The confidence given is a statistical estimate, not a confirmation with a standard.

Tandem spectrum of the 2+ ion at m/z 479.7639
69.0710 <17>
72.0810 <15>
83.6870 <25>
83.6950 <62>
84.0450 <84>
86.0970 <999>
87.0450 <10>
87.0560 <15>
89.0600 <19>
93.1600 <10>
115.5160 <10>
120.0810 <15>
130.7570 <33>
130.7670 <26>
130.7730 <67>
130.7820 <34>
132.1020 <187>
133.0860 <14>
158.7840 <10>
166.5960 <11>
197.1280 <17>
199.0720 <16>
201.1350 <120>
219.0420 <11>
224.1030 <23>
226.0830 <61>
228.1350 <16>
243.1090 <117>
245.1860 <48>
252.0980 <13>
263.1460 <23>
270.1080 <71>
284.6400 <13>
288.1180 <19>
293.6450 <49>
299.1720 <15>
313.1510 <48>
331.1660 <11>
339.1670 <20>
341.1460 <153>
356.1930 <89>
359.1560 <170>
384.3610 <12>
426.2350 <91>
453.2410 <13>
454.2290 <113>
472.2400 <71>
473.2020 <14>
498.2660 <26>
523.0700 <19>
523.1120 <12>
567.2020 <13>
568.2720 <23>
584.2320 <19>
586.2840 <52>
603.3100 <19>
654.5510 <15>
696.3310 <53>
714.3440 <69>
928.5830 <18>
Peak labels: 86.10 = imm. L/I | 132.10 = y1 | 359.16 = b4 | 341.15 = b4-H2O | 243.11 = internal-NQ | 454.23 = b5-H2O | 356.19 = internal-INQ | 84.05 = imm. E-H2O | 472.24 = b5 | 270.11 = b3-H2O | 714.34 = b7 | 696.33 = b7-H2O | 586.28 = b6 | 245.19 = y2 | 568.27 = b6-H2O | 288.12 = b3 | 228.14 = internal-IN | 199.07 = b2-H2O | 299.17 = internal-AIN | 87.06 = imm. N
Likeliest peptide: ESAAINQIL, confident, 99%
Molecular formula: C41H71N11O15
Calculated mass: 957.5131 Da
Precursor error: +0.1 ppm
Cleavages seen: 6 of 8
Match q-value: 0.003

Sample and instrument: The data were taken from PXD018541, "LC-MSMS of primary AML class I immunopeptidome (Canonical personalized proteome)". The sample was prepared from Homo sapiens. The spectra come from peptides that were not subjected to protease digestion. The measurements were made on Q Exactive HF.